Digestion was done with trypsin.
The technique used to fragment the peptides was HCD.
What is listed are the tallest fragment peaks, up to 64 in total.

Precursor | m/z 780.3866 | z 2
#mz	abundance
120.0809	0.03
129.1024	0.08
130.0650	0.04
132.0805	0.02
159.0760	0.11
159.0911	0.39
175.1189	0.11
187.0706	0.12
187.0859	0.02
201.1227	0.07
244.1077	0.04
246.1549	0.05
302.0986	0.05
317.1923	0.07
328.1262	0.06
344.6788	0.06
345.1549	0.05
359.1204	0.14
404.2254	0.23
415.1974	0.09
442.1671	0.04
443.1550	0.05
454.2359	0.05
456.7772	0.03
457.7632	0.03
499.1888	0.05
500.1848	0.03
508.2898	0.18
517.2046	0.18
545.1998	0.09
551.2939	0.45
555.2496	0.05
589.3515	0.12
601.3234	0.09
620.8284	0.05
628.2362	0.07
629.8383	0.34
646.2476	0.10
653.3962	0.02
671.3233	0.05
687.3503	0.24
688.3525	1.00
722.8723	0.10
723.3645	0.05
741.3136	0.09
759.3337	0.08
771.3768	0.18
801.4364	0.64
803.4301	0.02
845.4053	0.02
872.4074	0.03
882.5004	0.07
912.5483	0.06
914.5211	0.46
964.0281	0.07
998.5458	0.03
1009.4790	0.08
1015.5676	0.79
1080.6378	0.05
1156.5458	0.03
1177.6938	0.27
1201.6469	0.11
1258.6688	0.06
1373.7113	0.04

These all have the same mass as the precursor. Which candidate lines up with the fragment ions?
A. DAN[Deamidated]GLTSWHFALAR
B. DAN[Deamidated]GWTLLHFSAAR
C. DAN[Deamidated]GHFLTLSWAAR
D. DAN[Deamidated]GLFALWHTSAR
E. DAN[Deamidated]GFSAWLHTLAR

DAN[Deamidated]GWTLLHFSAAR, option B. Ion types: b and y; matched: 12 for A, 27 for B, 13 for C, 12 for D and 12 for E.

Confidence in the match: confident, 99%
Matched peaks: 120.0809: imm. F, 159.0760: a2, 159.0911: imm. W, 175.1189: y1, 187.0706: b2, 244.1077: int. GW, 246.1549: y2, 302.0986: b3, 317.1923: y3, 345.1549: int. GWT, 359.1204: b4, 404.2254: y4, 457.7632: y8++, 508.2898: y9++, 517.2046: a5, 545.1998: b5, 551.2939: y5, 601.3234: y10++, 620.8284: y11-H2O++, 628.2362: b6-H2O, 629.8383: y11++, 646.2476: b6, 671.3233: y6-NH3, 687.3503: y12++, 688.3525: y6, 722.8723: y13++, 741.3136: b7-H2O, 759.3337: b7, 771.3768: precursor-H2O++, 801.4364: y7, 872.4074: b8, 914.5211: y8, 998.5458: y9-NH3, 1009.4790: b9, 1015.5676: y9, 1156.5458: b10, 1201.6469: y10, 1258.6688: y11, 1373.7113: y12